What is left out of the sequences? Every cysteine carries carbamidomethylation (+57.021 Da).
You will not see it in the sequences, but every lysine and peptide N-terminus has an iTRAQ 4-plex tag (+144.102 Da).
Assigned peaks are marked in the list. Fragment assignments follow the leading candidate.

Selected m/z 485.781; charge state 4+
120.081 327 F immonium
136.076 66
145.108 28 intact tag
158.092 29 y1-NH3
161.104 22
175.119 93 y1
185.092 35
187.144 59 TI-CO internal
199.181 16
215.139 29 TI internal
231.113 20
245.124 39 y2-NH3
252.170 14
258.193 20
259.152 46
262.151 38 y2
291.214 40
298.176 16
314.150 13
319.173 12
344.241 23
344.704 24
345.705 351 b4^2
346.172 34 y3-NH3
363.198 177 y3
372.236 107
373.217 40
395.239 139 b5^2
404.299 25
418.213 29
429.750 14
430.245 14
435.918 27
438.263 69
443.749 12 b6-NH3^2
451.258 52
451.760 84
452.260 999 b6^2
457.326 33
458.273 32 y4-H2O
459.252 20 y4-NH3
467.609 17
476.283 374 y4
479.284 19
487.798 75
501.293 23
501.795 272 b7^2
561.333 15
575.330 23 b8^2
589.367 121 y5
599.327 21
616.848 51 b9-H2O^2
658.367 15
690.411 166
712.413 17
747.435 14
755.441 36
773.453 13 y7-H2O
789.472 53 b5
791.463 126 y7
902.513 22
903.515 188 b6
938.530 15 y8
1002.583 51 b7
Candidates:
* KGTDVNVFTTILTSR, probability 99%
Modifications: only the fixed ones
Elemental formula: C80[13C]6H146N22[15N]2O26
Calculated mass: 1939.0982 Da
Explained intensity: 74%
Cleavages seen: 10 of 14
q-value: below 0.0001
Protein match: Annexin A1 (Anxa1, P10107)
Protein positions: 214-228
Protein's organism: Mus musculus
Neutral mass: 1939.095 Da
Residues the ladder does not order: K1-D4

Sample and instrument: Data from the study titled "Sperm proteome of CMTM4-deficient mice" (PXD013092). Material from Mus musculus was analysed. Sample details: material: sperm; itraq mix: Cmtm4 knockout and wild type. Digestion of the proteins employed trypsin. The instrument was Q Exactive.